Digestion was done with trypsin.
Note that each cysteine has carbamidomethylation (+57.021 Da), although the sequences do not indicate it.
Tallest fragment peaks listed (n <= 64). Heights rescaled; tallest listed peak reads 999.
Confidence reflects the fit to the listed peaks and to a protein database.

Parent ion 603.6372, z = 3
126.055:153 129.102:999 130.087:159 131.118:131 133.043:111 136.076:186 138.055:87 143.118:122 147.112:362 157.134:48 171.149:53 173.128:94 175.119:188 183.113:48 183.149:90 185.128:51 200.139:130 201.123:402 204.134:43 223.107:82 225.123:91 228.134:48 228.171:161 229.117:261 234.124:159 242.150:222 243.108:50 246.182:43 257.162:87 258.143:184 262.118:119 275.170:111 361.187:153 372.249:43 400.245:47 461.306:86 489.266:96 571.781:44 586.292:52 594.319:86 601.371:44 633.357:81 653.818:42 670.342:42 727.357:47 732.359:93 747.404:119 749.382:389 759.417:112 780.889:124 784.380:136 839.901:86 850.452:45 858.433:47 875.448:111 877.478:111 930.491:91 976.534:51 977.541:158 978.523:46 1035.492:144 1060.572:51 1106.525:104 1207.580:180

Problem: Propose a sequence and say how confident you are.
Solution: IQNFVTACQNGDSKVK - secure, 99%

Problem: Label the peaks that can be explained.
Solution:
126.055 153 unknown
129.102 999 y1-H2O
130.087 159 y1-NH3
131.118 131 unknown
133.043 111 immonium C(cam)
136.076 186 unknown
138.055 87 unknown
143.118 122 unknown
147.112 362 y1
157.134 48 unknown
171.149 53 unknown
173.128 94 unknown
175.119 188 unknown
183.113 48 unknown
183.149 90 unknown
185.128 51 unknown
200.139 130 unknown
201.123 402 unknown
204.134 43 unknown
223.107 82 unknown
225.123 91 b2-NH3
228.134 48 unknown
228.171 161 y2-H2O
229.117 261 unknown
234.124 159 unknown
242.150 222 b2
243.108 50 unknown
246.182 43 y2
257.162 87 unknown
258.143 184 unknown
262.118 119 unknown
275.170 111 unknown
361.187 153 NFV internal
372.249 43 unknown
400.245 47 unknown
461.306 86 y4
489.266 96 unknown
571.781 44 unknown
586.292 52 unknown
594.319 86 unknown
601.371 44 unknown
633.357 81 y6
653.818 42 y12(2+)
670.342 42 unknown
727.357 47 y13(2+)
732.359 93 unknown
747.404 119 y7
749.382 389 unknown
759.417 112 unknown
780.889 124 unknown
784.380 136 y14(2+)
839.901 86 y15-NH3(2+)
850.452 45 unknown
858.433 47 y8-NH3
875.448 111 y8
877.478 111 unknown
930.491 91 unknown
976.534 51 unknown
977.541 158 unknown
978.523 46 unknown
1035.492 144 y9
1060.572 51 unknown
1106.525 104 y10
1207.580 180 y11

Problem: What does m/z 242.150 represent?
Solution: m/z 242.150 corresponds to b2, i.e. the first 2 residues (IQ), charge 1+.